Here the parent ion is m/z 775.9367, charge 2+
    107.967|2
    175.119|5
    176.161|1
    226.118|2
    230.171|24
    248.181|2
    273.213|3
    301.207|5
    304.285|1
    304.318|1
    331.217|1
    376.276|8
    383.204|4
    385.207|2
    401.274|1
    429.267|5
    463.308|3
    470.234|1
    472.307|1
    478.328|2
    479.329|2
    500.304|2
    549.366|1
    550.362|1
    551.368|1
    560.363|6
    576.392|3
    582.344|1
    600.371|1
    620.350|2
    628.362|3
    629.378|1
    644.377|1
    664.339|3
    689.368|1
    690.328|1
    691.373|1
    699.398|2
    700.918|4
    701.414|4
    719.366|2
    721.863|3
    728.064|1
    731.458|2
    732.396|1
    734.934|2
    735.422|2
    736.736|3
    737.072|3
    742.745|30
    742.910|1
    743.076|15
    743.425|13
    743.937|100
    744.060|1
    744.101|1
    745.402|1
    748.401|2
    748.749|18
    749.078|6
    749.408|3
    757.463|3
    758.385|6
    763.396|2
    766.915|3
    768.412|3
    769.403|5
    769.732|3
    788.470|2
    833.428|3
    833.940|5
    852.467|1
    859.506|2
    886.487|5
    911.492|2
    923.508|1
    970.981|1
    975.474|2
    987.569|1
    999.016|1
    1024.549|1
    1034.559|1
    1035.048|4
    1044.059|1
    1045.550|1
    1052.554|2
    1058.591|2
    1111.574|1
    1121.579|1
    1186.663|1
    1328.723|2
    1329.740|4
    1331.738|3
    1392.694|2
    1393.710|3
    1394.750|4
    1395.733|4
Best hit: (tmt)-AQAQAM(ox)ELSK(tmt), probability 0.90
Calculated mass: 1549.8540 Da; Backbone bonds with an ion: 8 of 9; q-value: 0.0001; Observed mass: 1549.859 Da; Stretches of unproven order: M6-E7
Labelled peaks: 376.276: y1 | 463.308: y2 | 576.392: y3 | 852.467: y5 | 923.508: y6 | 301.207: b1 | 429.267: b2 | 500.304: b3 | 628.362: b4 | 699.398: b5 | 975.474: b7 | 788.470: y5-CH4SO | 859.506: y6-CH4SO | 987.569: y7-CH4SO | 1186.663: y9-CH4SO | 273.213: a1 | 401.274: a2 | 472.307: a3 | 600.371: a4 | 743.937: p-CH4SO(2+) | 230.171: whole tag

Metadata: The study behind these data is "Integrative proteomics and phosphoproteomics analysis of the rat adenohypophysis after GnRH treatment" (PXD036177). This sample is of Rattus norvegicus origin. enzyme=trypsin. The instrument in this experiment was Q Exactive HF; ions were fragmented by HCD.